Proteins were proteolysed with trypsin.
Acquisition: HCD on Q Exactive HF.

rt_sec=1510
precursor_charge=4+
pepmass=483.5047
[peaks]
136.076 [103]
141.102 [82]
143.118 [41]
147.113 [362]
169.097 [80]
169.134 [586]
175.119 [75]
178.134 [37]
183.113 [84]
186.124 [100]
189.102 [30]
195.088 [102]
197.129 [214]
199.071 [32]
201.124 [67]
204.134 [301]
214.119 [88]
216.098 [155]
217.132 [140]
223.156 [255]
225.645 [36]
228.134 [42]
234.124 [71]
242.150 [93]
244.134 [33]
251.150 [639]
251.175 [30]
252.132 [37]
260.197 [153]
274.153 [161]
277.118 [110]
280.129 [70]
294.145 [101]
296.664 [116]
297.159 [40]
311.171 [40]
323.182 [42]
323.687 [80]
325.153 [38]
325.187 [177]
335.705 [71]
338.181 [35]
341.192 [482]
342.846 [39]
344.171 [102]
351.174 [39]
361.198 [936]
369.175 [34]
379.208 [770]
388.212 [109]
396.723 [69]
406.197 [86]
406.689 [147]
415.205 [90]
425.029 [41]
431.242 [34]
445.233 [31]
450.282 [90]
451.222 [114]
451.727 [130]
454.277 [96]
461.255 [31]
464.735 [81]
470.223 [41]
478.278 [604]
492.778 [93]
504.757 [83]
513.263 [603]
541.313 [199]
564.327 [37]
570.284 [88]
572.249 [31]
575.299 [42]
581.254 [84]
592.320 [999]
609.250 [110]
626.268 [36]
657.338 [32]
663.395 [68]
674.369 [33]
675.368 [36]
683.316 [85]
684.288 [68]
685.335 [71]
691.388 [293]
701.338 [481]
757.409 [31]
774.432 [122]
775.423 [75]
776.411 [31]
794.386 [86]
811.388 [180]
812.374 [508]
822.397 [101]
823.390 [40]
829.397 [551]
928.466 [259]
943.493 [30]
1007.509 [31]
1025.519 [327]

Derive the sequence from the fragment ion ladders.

Neutral precursor mass: 1929.990 Da, from m/z 483.5047 at charge 4+.

The y series goes from the C-terminus, and its starting value is water plus a proton (19.018):
y1 147.113: +128.095 = K
y2 204.134: +57.021 = G
y3 341.192: +137.058 = H
y4 454.277: +113.085 = L/I
y5 541.313: +87.036 = S
y6 701.338: +160.025 = C(+57.02)
y7 829.397: +128.059 = Q
y8 928.466: +99.069 = V
y9 1025.519: +97.053 = P
Between the last y ion and the whole peptide (MH+): 905.48 = a gap, not read here

From the N-terminus, the b series, with one proton (1.007) as its origin:
b2 251.150: +250.143 = tentatively H + L/I, order unknown
b3 379.208: +128.058 = Q
b4 478.278: +99.070 = V
b5 592.320: +114.042 = N
b6 691.388: +99.068 = V

The complement of y 1025.519 lies 215.10 from b 691.388: tentatively N + T, or Q + S, order unknown

These steps get as far as (250.143 Da)QVNV(215.10 Da)PVQC[Carbamidomethyl]SLHGK, leaving the gaps open. Each L may be isoleucine.

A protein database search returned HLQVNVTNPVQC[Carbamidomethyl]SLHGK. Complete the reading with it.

The gap of 250.143 is HL, calculated 250.143.
The gap of 215.10 is TN, calculated 215.091.
The whole peptide comes to 1929.984 Da, against 1929.990 measured.

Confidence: 99%
What each peak is:
592.320	b5+
361.198	b3-H2O+
379.208	b3+
251.150	b2+
478.278	b4+
513.263	y9++
169.134	int. PV-CO
829.397	y7+
812.374	y7-NH3+
341.192	y3+
701.338	y6+
147.113	y1+
1025.519	y9+
204.134	y2+
691.388	b6+
928.466	y8+
223.156	a2+
197.129	int. PV
541.313	y5+
811.388	y7-H2O+
325.187	int. PVQ
216.098	int. TN
406.689	y7-NH3++
774.432	b7-H2O+
296.664	b5++
388.212	b7-NH3++
195.088	int. HG
186.124	y2-H2O+
454.277	y4+
242.150	int. LQ
415.205	y7++
450.282	a4+
570.284	y10++
214.119	int. VN
406.197	y7-H2O++
183.113	int. VT-H2O
464.735	y8++
685.335	int. PVQC[Carbamidomethyl]SL
396.723	b7++
663.395	a6+
201.124	int. VT
575.299	b5-NH3+
323.182	y3-H2O+
228.134	int. QV
311.171	int. NPV
351.174	y6++
564.327	a5+
338.181	int. SLH
1007.509	y9-H2O+
461.255	b4-NH3+
445.233	b8-NH3++
572.249	int. PVQC[Carbamidomethyl]S